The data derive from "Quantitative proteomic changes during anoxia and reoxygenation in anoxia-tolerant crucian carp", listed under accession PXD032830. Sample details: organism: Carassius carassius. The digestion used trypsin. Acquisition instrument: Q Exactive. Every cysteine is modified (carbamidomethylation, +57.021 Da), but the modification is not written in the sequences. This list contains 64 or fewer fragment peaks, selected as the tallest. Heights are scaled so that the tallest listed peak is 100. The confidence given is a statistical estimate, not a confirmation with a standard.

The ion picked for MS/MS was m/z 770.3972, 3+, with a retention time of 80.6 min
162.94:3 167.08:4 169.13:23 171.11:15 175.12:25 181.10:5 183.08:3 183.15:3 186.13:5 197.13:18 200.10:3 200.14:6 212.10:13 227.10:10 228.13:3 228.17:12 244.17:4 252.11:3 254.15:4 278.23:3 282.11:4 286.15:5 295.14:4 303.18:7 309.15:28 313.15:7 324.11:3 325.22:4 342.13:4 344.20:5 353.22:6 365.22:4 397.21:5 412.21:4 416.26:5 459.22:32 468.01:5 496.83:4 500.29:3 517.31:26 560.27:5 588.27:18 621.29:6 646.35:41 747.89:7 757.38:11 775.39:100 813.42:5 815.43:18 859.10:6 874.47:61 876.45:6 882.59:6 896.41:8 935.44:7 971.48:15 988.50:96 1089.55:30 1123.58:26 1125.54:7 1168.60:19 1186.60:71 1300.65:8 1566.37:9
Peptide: VKPVFDEPPNPTNVEETLQR
P(correct): 0.99
Molecular formula: C102H161N27O34 | Error: -0.1 ppm | Cleavages seen: 14 of 19 | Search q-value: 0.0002 | Observed mass: 2308.170 Da
Ions assigned:
m/z 169.13: internal-PV-CO
m/z 175.12: y1
m/z 197.13: internal-PV
m/z 212.10: internal-PN
m/z 227.10: internal-EP
m/z 228.17: b2
m/z 286.15: y2-NH3
m/z 295.14: internal-NPT-H2O
m/z 303.18: y2
m/z 309.15: internal-PPN
m/z 313.15: internal-NPT
m/z 325.22: b3
m/z 342.13: internal-DEP
m/z 344.20: internal-PVF
m/z 416.26: y3
m/z 459.22: internal-PVFD
m/z 517.31: y4
m/z 588.27: internal-PVFDE
m/z 621.29: internal-PPNPTN
m/z 646.35: y5
m/z 747.89: y13++
m/z 757.38: y6-H2O
m/z 775.39: y6
m/z 815.43: b7
m/z 874.47: y7
m/z 971.48: y8-NH3
m/z 988.50: y8
m/z 1089.55: y9
m/z 1123.58: b10
m/z 1168.60: y10-H2O
m/z 1186.60: y10
m/z 1300.65: y11